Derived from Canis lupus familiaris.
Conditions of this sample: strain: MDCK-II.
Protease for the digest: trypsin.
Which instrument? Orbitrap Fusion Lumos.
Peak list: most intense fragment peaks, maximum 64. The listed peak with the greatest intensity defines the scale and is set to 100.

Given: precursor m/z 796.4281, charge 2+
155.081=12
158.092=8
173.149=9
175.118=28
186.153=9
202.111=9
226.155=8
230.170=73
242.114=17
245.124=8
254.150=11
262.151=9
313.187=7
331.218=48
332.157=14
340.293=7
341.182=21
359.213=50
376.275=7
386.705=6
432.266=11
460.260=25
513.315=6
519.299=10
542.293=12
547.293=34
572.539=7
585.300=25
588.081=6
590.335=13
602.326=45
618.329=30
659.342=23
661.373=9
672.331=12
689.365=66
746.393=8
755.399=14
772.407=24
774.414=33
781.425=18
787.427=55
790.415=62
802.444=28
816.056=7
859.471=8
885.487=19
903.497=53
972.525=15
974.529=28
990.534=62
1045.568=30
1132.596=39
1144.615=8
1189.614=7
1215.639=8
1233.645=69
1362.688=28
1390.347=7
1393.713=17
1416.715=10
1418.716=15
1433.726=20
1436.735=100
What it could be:
- [TMT6plex]-ETSAATLSPGVSSR | very strong, 99%
Elemental formula: C63[13C]4H115N18[15N]O25
Theoretical neutral mass: 1590.8416 Da
Share of listed intensity explained: 73%
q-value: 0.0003
Taxon: Canis lupus
Neutral mass: 1590.842 Da
Order taken from the database: P9-G10, V11-S12
Marked peaks:
175.118,y1
262.151,y2
602.326,y6
802.444,y8
974.529,y10
1045.568,y11
1132.596,y12
1233.645,y13
359.213,b1
460.260,b2
547.293,b3
618.329,b4
689.365,b5
790.415,b6
903.497,b7
990.534,b8
1144.615,b10
158.092,y1-NH3
245.124,y2-NH3
332.157,y3-NH3
585.300,y6-NH3
672.331,y7-NH3
1215.639,y13-H2O
772.407,b6-H2O
885.487,b7-H2O
972.525,b8-H2O
331.218,a1
432.266,a2
519.299,a3
590.335,a4
661.373,a5
787.427,prec-H2O²⁺
155.081,internal-PG
242.114,internal-SPG
254.150,internal-PGV
341.182,internal-SPGV
230.170,whole tag